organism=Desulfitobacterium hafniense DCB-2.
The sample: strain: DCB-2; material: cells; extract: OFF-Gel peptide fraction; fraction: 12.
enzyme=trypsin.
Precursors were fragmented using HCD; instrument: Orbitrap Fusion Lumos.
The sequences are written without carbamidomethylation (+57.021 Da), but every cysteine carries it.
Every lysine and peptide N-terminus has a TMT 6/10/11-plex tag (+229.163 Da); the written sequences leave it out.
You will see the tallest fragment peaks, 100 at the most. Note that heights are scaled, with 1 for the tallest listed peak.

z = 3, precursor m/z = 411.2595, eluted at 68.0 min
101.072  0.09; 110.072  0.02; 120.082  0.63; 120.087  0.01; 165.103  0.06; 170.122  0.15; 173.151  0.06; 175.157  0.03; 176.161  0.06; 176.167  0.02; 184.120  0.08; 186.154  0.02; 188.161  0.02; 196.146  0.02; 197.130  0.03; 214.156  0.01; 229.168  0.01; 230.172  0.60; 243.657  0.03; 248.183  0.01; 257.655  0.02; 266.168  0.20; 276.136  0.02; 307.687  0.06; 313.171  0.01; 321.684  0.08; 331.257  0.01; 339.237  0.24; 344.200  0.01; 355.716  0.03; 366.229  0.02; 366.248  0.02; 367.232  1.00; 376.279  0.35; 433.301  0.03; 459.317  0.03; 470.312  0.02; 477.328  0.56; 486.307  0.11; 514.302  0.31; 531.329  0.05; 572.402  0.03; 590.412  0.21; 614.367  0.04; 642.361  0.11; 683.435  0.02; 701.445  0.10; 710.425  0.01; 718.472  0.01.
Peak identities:
m/z 376.279: y1
m/z 477.328: y2
m/z 590.412: y3
m/z 718.472: y5
m/z 514.302: b2
m/z 257.655: b2(2+)
m/z 642.361: b4
m/z 321.684: b4(2+)
m/z 459.317: y2-18
m/z 572.402: y3-18
m/z 701.445: y5-17
m/z 486.307: a2
m/z 614.367: a4
m/z 110.072: imm. H
m/z 120.082: imm. F
m/z 230.172: whole tag
Ranked matches:
- FHAGITK: 60%
- HFAGITK: 30%
These differ by one swap of neighbours.